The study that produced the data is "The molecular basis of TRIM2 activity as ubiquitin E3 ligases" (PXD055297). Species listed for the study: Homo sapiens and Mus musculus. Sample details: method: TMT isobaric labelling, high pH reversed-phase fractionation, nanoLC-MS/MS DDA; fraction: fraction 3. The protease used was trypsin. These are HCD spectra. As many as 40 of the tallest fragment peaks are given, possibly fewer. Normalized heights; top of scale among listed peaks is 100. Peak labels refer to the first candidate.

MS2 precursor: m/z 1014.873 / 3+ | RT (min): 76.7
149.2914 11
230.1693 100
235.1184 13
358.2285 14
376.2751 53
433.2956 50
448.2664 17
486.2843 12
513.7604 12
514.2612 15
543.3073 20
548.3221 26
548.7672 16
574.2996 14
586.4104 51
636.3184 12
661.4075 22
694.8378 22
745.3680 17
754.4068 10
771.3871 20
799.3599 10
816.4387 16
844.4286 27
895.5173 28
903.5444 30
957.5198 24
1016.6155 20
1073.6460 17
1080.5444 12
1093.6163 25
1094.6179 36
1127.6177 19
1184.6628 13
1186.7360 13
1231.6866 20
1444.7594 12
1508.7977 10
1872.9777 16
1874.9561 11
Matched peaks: 230.1693 [intact tag], 376.2751 [y1], 433.2956 [y2], 448.2664 [y6^2], 486.2843 [b3], 543.3073 [b4], 548.3221 [y3], 661.4075 [y4], 754.4068 [b6], 895.5173 [y6], 1093.6163 [y8]
Assignment: [TMT6plex]-ANAGPNTNGSQFFITTVPTPHLDGK[TMT6plex] (confidence 0.90)
Calculated mass: 3041.5976 Da | Share of listed intensity explained: 41% | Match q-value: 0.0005 | Species: Mus musculus | Neutral mass: 3041.597 Da | Peptide ends: one end was not made by the enzyme | Residues whose order the peaks leave open: A1-A3, P5-N6, T7-V17, P18-T19, P20-H21